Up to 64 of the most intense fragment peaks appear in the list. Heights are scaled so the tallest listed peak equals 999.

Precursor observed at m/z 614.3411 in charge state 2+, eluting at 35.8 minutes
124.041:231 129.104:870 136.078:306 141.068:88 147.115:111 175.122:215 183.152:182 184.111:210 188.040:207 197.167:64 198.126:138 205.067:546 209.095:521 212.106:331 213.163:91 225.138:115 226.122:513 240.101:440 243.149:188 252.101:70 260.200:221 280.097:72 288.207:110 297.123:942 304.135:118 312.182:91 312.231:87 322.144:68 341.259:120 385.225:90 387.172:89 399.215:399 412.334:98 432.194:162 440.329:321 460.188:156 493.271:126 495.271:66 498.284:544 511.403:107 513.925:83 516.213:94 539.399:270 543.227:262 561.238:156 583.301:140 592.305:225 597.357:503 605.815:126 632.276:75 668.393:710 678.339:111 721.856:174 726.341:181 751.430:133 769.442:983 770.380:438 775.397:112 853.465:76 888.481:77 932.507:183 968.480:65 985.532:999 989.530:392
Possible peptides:
#1 NKPLADDVDLK (almost certain)
Mods: none; Molecular formula: C53H90N14O19; Monoisotopic mass: 1226.6507 Da; Backbone bonds with an ion: 5 of 10; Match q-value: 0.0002
Assignments: 985.532 [y9] | 129.104 [y1-18] | 226.122 [b2-17] | 260.200 [y2] | 243.149 [b2] | 493.271 [y9^2+] | 225.138 [b2-18] | 775.397 [y7] | 147.115 [y1] | 888.481 [y8] | 968.480 [b9]

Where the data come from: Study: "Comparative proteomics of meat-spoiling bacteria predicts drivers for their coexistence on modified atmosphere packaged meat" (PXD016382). Experimental condition: material: bacterial cells; medium: meat simulation medium; time: exponential growth phase. The digesting enzyme was trypsin. Peptides were fragmented with HCD and the spectra were recorded on Q Exactive HF-X.